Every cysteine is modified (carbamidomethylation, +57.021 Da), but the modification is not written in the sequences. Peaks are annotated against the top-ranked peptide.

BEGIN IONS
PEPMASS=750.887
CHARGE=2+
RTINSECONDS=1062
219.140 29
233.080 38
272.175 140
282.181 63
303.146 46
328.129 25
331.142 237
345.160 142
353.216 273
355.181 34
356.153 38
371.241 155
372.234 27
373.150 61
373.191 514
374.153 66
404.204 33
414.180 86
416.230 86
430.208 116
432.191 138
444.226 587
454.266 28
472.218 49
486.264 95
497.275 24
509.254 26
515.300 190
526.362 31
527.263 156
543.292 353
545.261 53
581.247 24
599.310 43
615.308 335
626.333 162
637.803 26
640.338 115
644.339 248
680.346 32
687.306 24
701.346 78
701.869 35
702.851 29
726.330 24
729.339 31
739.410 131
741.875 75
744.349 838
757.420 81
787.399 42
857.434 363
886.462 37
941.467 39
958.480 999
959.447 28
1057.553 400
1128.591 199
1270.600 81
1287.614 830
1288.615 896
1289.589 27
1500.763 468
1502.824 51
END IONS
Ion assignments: y2 = 272.175, int CAV = 331.142, int ICA = 345.160, b3-H2O = 355.181, y3 = 371.241, b3 = 373.191, a4 = 416.230, int CAVT = 432.191, b4 = 444.226, y4 = 486.264, a5 = 515.300, b5 = 543.292, y5 = 615.308, b6-H2O = 626.333, b6 = 644.339, y12(2+) = 701.346, y6-H2O = 726.330, b7-H2O = 739.410, parent-H2O(2+) = 741.875, y6 = 744.349, b7 = 757.420, y7 = 857.434, b8 = 886.462, y8-NH3 = 941.467, y8 = 958.480, y9 = 1057.553, y10 = 1128.591, y11-H2O = 1270.600, y11 = 1288.615, parent = 1500.763
Proposed peptide: VICAVTIEEDVPR
P(correct): 99%
Modified residues: only the fixed ones; Formula: C64H109N17O22S; Share of listed intensity explained: 76%; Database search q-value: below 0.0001

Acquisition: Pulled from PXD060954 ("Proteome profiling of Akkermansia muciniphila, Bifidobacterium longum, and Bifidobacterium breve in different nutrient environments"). The sample was prepared from Akkermansia muciniphila ATCC BAA-835. Conditions of this sample: strain: ATCC BAA-835; treatment: monoculture; medium: BHI base medium; material: cell pellet; time: 24 h. The digesting enzyme was trypsin. Instrument for these spectra: timsTOF Pro.